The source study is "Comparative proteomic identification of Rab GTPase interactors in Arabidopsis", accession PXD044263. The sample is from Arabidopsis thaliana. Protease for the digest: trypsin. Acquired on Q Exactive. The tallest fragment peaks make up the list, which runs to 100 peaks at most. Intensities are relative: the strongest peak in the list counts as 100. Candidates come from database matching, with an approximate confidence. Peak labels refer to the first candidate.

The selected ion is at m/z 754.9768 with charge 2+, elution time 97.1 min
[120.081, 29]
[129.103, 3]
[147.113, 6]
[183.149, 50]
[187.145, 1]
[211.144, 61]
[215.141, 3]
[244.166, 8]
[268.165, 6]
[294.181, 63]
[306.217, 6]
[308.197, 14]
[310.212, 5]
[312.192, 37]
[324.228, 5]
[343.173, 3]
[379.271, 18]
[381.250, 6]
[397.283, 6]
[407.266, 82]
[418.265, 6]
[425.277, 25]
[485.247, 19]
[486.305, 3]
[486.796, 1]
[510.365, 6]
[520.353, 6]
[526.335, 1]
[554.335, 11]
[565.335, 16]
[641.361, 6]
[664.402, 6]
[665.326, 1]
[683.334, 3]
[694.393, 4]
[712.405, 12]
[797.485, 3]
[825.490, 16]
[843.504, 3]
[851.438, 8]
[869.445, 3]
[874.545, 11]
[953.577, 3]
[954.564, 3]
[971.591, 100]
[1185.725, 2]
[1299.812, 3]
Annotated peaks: {"147.113": "y1+ +K", "418.265": "y4+ +SAL", "565.335": "y5+ +F", "664.402": "y6+ +V", "874.545": "y8+ +PL", "971.591": "y9+ +P", "486.305": "y9++", "1185.725": "y11+ +TI", "211.144": "b2+ +LP", "324.228": "b3+ +L", "425.277": "b4+ +T", "129.103": "y1-H2O+", "953.577": "y9-H2O+", "954.564": "y9-NH3+", "306.217": "b3-H2O+", "407.266": "b4-H2O+", "520.353": "b5-H2O+", "183.149": "a2+", "397.283": "a4+", "187.145": "int. LT-CO", "215.141": "int. LT", "294.181": "int. PLT-H2O", "308.197": "int. IPP", "310.212": "int. PLV", "312.192": "int. PLT", "554.335": "int. PPLVF", "120.081": "Imm-F"}
Suggested sequence: LPLTIPPLVFSALK
Match confidence: confident
Molecular formula: C75H125N15O17
Theoretical neutral mass: 1507.9378 Da
Precursor mass error: +0.8 ppm
Bond coverage: 9 of 13
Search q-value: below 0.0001
Precursor neutral mass: 1507.939 Da